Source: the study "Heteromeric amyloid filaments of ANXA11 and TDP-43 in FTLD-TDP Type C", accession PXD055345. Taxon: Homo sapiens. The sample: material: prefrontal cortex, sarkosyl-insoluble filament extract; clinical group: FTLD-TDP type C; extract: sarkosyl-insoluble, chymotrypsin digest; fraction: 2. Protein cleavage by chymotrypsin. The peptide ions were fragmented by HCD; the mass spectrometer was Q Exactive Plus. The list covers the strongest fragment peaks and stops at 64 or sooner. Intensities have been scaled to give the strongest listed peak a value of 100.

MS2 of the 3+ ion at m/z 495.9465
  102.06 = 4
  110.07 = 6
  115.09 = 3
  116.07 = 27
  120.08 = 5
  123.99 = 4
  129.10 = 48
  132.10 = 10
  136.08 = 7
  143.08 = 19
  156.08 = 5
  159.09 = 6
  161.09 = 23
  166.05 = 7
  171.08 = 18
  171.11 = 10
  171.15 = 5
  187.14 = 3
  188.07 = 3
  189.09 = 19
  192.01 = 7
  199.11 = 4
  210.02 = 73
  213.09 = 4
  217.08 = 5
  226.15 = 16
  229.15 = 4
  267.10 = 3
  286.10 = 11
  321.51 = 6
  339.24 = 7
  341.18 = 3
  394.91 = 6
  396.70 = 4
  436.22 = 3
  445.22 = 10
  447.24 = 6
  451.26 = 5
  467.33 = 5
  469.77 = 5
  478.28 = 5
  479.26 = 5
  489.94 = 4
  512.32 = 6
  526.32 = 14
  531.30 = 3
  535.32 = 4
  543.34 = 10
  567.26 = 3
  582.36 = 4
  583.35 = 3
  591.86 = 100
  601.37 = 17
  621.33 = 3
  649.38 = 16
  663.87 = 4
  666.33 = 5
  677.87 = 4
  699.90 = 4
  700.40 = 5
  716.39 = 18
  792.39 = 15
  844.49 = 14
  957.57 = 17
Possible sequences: {"STDPKLKDAREIL": "99%"}
Mods: none
Theoretical neutral mass: 1484.8199 Da
Mass error: -1.5 ppm
Explained intensity: 51%
Cleavages seen: 10 of 12
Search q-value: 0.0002
Protein's organism: Homo sapiens
Measured neutral mass: 1484.818 Da
Stretches of unproven order: A9-E11
Fragment assignments:
  102.06 immonium E
  132.10 y1
  161.09 a2
  171.08 b2-18
  189.09 b2
  213.09 int DP
  217.08 int TD
  226.15 int PK
  286.10 b3-18
  339.24 int PKL
  341.18 int DPK
  394.91 y10(3+)
  467.33 int PKLK
  489.94 precursor-18(3+)
  512.32 y4-18
  543.34 y9(2+)
  582.36 int PKLKD
  583.35 y5-18
  591.86 y10(2+)
  601.37 y5
  621.33 b11(2+)
  649.38 y11(2+)
  677.87 b12(2+)
  699.90 y12(2+)
  700.40 y12(2+) iso1
  716.39 y6
  844.49 y7
  957.57 y8